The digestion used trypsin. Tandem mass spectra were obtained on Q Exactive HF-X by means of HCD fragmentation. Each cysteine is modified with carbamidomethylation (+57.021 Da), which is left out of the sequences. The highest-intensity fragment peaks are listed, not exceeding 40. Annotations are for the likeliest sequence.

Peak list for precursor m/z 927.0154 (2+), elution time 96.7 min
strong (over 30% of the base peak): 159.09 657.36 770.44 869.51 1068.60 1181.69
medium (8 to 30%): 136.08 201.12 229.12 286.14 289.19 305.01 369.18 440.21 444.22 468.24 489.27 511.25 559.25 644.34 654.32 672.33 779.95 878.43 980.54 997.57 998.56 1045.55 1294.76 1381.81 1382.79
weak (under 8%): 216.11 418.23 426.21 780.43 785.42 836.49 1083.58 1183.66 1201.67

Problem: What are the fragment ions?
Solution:
y3 +AAK	289.19
y4 +E	418.23
y5 +A	489.27
y7 +PA	657.36
y8 +L	770.44
y9 +V	869.51
y10 +Q	997.57
y11 +A	1068.60
y12 +L	1181.69
y13 +L	1294.76
y14 +S	1381.81
b2 +DL	229.12
b3 +G	286.14
b5 +WS	559.25
b6 +L	672.33
b7 +L	785.42
b10 +AQV	1083.58
y10-NH3	980.54
b6-H2O	654.32
a2	201.12
a6	644.34
int(PAAE)	369.18
int(PAAEA)	440.21
int(LGWS)	444.22
int(PAAEAA)	511.25
Imm-W	159.09

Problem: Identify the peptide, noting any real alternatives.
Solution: DLGWSLLAQVLPAAEAAK
Estimated probability: 99%

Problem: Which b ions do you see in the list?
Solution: b2, b3, b5, b6, b7 and b10.